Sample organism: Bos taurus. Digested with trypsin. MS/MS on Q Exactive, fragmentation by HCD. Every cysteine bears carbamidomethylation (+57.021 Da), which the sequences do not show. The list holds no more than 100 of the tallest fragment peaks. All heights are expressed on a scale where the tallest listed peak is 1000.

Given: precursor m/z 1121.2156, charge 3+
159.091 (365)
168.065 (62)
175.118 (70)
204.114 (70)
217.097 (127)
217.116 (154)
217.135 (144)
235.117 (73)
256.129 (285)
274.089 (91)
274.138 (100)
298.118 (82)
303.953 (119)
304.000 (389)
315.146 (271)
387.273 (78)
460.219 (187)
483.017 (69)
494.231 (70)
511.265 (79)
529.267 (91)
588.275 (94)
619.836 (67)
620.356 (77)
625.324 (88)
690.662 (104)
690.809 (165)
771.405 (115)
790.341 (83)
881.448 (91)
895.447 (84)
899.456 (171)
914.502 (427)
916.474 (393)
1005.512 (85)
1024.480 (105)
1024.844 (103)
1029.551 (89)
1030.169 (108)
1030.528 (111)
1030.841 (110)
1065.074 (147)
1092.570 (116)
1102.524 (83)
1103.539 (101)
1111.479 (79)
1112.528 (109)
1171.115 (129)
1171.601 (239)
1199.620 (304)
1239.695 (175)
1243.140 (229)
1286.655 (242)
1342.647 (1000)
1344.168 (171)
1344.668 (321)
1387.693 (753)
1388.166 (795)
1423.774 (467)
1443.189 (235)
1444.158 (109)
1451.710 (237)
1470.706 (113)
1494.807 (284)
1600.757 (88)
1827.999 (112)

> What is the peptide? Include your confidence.
SSVWQSDSSGPDTAEPHVAPSPILPSTEDVIR
Estimated confidence: confident, 99%

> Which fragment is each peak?
175.118 y_1 | 387.273 y_3 | 916.474 y_8 | 1029.551 y_9 | 1239.695 y_11 | 620.356 y_11^2 | 1423.774 y_13 | 1494.807 y_14 | 1827.999 y_17 | 914.502 y_17^2 | 1065.074 y_20^2 | 1171.115 y_22^2 | 1199.620 y_23^2 | 1243.140 y_24^2 | 1286.655 y_25^2 | 1344.168 y_26^2 | 1387.693 y_27^2 | 1451.710 y_28^2 | 1030.169 y_29^3 | 274.138 b_3 | 460.219 b_4 | 588.275 b_5 | 790.341 b_7 | 899.456 y_8-NH3 | 1443.189 y_28-NH3^2 | 256.129 b_3-H2O | 235.117 internal PH | 315.146 internal WQ | 159.091 imm. W | 1344.668 y_26^2 M+1